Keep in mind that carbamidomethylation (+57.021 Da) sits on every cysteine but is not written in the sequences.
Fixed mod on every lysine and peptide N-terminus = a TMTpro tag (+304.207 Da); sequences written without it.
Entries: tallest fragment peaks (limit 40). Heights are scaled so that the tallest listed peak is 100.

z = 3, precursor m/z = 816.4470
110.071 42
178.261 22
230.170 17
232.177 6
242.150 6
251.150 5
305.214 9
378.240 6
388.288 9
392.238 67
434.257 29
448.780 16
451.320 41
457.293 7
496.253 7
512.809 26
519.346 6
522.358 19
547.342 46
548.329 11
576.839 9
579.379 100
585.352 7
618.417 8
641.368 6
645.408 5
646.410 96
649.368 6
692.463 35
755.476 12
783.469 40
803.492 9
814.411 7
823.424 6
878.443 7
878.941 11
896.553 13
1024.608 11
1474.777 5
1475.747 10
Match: no peptide assigned
Measured neutral mass: 2446.319 Da

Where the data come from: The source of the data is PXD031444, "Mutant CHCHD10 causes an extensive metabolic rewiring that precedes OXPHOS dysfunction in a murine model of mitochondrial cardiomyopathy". Taxonomy: Mus musculus. Sample conditions: material: heart. Proteins were digested with trypsin. Data were collected with HCD fragmentation on Orbitrap Fusion Lumos.